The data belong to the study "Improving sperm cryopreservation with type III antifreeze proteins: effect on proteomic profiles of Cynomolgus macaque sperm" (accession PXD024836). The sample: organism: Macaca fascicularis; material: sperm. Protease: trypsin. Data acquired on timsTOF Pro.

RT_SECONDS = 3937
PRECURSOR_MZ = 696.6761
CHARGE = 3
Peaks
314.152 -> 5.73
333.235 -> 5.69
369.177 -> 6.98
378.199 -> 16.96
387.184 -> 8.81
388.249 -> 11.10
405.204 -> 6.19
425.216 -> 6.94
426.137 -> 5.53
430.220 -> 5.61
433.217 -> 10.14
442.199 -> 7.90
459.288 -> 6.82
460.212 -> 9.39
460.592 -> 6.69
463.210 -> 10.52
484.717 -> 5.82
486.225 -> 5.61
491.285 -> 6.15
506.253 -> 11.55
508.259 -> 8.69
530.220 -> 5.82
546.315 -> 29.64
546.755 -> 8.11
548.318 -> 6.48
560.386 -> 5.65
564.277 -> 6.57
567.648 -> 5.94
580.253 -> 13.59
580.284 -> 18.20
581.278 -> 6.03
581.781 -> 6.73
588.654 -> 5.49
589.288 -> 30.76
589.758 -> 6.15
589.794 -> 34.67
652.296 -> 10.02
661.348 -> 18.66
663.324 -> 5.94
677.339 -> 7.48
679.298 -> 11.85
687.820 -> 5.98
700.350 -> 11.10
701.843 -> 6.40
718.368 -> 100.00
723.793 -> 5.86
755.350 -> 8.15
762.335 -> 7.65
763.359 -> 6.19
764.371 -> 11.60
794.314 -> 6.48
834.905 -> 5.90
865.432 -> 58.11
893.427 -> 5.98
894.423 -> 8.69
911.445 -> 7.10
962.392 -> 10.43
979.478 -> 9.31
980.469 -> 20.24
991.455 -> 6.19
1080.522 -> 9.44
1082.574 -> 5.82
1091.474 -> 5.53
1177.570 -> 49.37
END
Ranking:
#1 TLYLADSFPTNFGDSAGALK, probability 99%
Theoretical neutral mass: 2087.0211 Da | Mass error: -7.0 ppm | Share of listed intensity explained: 62% | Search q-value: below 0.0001 | Stretches of unproven order: T1-Y3, A5-D6, G17-K20
Fragment assignments:
  378.199 b3
  387.184 LADS internal
  388.249 y4
  433.217 y9^2
  459.288 y5
  460.212 FPTN internal
  463.210 YLAD internal
  491.285 b4
  546.315 y6
  580.284 y12-H2O^2
  589.288 y12^2
  589.794 y12^2 M+1
  661.348 y7
  677.339 b6
  700.350 y8-H2O
  718.368 y8
  755.350 y15-NH3^2
  764.371 b7
  865.432 y9
  893.427 b8-H2O
  911.445 b8
  979.478 y10
  1080.522 y11
  1177.570 y12